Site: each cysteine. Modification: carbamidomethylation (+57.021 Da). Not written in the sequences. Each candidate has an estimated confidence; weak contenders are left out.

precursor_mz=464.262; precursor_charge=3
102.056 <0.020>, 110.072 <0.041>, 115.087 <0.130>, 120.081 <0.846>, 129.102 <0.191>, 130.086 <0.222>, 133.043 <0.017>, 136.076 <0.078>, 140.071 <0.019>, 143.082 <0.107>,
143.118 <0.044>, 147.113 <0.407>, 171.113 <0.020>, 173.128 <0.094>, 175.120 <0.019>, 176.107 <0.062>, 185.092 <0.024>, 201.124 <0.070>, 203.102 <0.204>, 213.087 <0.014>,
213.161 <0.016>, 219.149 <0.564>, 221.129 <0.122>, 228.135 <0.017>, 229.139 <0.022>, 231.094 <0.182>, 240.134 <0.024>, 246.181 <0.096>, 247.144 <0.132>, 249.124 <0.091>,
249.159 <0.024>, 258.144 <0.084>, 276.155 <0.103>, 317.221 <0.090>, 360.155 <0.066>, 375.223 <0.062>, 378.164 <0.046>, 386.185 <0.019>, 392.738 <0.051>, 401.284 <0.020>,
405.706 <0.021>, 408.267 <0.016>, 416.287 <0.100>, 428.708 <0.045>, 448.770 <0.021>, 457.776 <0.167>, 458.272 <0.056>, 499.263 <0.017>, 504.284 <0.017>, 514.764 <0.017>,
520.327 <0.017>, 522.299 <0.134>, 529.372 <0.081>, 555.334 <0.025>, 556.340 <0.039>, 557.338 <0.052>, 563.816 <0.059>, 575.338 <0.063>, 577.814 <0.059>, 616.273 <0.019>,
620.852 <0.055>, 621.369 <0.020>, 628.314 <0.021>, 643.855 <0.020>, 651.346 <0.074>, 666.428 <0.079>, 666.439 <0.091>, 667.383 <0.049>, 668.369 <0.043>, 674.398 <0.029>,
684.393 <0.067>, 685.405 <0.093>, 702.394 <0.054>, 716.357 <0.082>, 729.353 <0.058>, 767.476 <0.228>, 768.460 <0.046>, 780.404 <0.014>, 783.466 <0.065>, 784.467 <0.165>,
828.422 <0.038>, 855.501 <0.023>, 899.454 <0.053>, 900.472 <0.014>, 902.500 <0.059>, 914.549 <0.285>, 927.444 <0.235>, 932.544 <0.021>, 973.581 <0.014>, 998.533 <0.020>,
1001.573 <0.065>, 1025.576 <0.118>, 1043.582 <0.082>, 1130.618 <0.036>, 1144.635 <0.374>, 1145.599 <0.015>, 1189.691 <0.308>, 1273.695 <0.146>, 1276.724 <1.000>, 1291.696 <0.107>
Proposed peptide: VFTEFTHIVAVK
How sure: high, 99%
Chemical formula: C67H103N15O17 | Monoisotopic mass: 1389.7656 Da | Explained intensity: 51% | Cleavages seen: 11 of 11 | Precursor neutral mass: 1389.764 Da | Stretches of unproven order: none
Interpreted peaks: y1 (147.11), y2 (246.18), y3 (317.22), y4 (416.29), y5 (529.37), y6 (666.43), y7 (767.48), y8 (914.55), y8^2+ (457.78), y9 (1043.58), y9^2+ (522.30), y10 (1144.64), y11 (1291.70), b2 (247.14), b10 (1145.60), y1-H2O (129.10), y1-NH3 (130.09), y8-H2O^2+ (448.77), y9-H2O (1025.58), y10-H2O^2+ (563.82), y11-H2O (1273.70), a2 (219.15), internal VA-CO (143.12), internal VA (171.11), internal IV (213.16), internal FT-CO (221.13), internal FT (249.12), internal FTE-H2O (360.16), internal FTE (378.16), internal FTH (386.19), internal FTHI (499.26), immonium E (102.06), immonium H (110.07), immonium F (120.08)

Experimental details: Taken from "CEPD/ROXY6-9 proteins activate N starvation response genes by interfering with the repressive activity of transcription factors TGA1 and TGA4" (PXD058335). Species sampled: Arabidopsis thaliana. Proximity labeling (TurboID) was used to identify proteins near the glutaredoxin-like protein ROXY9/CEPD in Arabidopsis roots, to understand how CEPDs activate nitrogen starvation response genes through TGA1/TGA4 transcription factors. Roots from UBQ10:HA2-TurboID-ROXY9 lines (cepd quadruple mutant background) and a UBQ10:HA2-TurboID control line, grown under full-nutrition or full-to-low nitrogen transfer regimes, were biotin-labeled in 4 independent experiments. Sample conditions: strain: Col-0; material: root; treatment: biotin 150 µM, 1 h; extract: streptavidin pull-down of biotinylated proteins. Proteins were cut into peptides with trypsin. The spectra were recorded on Q Exactive HF. The peak lists were processed by MaxQuant, which moves fragments of known charge to their 1+ m/z.